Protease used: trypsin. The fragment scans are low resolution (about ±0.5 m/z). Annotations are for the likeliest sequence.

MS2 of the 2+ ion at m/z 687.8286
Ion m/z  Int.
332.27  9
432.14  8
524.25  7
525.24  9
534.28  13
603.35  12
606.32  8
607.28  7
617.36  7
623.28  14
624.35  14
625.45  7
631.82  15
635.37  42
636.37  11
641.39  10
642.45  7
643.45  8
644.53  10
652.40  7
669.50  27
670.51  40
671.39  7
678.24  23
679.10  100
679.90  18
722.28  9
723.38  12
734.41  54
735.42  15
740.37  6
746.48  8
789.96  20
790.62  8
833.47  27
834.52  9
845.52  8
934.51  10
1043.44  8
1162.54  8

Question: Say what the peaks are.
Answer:
y3 332.27
b5-H2O 524.25
b5-NH3 525.24
y5 534.28
y6-H2O 617.36
b6-H2O 623.28
y6 635.37
y6 M+1 636.37
b6 641.39
prec-H2O²⁺ 679.10
b7-NH3 723.38
y7 734.41
y7 M+1 735.42
b7 740.37
y8 833.47
y8 M+1 834.52
y9 934.51
b10 1043.44
y11 1162.54

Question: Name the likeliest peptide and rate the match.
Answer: PDNNTVVTSDGQK (prob. 99%)

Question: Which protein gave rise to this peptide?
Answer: Sulfide:quinone oxidoreductase, mitochondrial (CGI_10002617, K1QTY5), residues 115 to 127 (other genes whose proteins hold it: 2).